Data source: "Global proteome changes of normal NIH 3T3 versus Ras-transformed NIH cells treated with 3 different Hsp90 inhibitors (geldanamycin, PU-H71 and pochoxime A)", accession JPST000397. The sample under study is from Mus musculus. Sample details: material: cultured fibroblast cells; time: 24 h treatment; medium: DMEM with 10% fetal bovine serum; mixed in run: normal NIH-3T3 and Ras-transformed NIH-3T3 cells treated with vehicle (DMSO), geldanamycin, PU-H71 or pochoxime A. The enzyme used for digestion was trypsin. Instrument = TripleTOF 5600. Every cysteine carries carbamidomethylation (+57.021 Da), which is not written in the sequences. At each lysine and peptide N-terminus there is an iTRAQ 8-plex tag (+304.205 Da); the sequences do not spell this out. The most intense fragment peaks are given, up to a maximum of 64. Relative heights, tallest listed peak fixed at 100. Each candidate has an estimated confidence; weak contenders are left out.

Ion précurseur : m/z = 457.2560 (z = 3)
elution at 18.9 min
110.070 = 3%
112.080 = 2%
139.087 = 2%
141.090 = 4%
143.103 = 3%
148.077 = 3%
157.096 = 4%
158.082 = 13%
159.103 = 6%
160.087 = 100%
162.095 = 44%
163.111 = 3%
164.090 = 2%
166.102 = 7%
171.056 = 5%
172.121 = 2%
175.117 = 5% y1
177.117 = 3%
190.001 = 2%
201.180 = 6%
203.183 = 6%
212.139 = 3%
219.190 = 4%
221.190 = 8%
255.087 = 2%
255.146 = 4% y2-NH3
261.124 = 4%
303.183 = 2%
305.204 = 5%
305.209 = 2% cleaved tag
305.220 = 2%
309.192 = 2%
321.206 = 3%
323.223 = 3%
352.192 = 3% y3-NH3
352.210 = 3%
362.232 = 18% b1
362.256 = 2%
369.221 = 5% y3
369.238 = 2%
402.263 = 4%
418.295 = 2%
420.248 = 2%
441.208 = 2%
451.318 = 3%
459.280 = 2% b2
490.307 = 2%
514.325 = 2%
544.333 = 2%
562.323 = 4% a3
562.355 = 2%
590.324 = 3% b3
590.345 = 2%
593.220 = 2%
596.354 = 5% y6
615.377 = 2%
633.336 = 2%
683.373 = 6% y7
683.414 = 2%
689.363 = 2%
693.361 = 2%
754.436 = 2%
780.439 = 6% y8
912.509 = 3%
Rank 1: GPMPSGGIPPR
Match probability: 0.99
PTMs: only the fixed ones
Monoisotopic mass: 1368.7491 Da
Error: -2.1 ppm
Cleavages seen: 7 of 10
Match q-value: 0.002
Residues whose order the peaks leave open: G6-I8